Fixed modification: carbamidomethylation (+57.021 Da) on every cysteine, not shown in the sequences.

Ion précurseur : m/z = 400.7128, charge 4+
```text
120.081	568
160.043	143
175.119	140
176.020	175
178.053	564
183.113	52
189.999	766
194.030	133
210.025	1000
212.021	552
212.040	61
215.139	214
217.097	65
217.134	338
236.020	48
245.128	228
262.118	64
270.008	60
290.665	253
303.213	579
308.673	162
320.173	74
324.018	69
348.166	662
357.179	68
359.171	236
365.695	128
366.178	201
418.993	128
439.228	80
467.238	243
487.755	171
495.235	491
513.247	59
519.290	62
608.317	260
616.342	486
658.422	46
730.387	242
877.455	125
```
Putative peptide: EVHFLPFNPTDKR
Est. probability: 0.99
Modifications: none
Molecular formula: C74H110N20O20
Calculated mass: 1598.8205 Da
Mass error: +1.0 ppm
Bonds covered: 9 of 12
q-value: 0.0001
Observed mass: 1598.822 Da
Stretches of unproven order: E1-H3, T10-D11
Peak identities:
348.166  b3-H2O
303.213  y2
120.081  immonium F
495.235  b4-H2O
616.342  y5
217.134  internal-PF-CO
608.317  b5-H2O
730.387  y6
359.171  internal-PFN
245.128  internal-PF
366.178  b3
487.755  y8++
308.673  y5++
175.119  y1
365.695  y6++
877.455  y7
439.228  y7++
357.179  y6-NH3++
262.118  internal-FN
519.290  y4
513.247  b4

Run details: Sample source (organism): Arabidopsis thaliana. Recorded for this sample: strain: Col-0; material: flower buds. Proteolysis was carried out with trypsin. The spectra were recorded on Q Exactive.